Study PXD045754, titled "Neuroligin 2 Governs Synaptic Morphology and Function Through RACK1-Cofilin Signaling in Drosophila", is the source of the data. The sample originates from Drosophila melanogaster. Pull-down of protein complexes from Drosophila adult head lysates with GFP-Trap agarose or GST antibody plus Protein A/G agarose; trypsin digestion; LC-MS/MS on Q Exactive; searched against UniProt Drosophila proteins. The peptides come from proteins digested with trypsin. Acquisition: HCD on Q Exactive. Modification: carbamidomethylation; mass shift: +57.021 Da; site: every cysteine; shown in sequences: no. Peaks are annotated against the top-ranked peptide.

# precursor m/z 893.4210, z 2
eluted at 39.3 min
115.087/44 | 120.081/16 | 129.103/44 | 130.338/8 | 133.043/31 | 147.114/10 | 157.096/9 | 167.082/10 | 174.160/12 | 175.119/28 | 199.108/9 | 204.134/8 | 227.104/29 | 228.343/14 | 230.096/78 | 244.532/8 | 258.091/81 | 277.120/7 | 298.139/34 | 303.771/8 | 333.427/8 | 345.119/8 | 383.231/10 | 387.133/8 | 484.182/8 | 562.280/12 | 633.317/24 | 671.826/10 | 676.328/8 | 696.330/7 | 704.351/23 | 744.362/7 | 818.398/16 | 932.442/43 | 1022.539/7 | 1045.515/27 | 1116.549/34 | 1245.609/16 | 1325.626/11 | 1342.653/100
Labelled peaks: 175.119 y1+, 562.280 y4+, 633.317 y5+, 704.351 y6+, 818.398 y7+, 932.442 y8+, 1045.515 y9+, 1116.549 y10+, 1245.609 y11+, 1342.653 y12+, 671.826 y12++, 1325.626 y12-NH3+, 298.139 PEA internal, 387.133 CPE internal, 133.043 imm(C(cam))
Shortlist:
#1 VSPCPEALNNAACNIR [0.99]
Theoretical neutral mass: 1784.8298 Da; Mass error: -1.3 ppm; Matched intensity: 48%; Precursor neutral mass: 1784.827 Da; Stretches of unproven order: V1-C4, C13-I15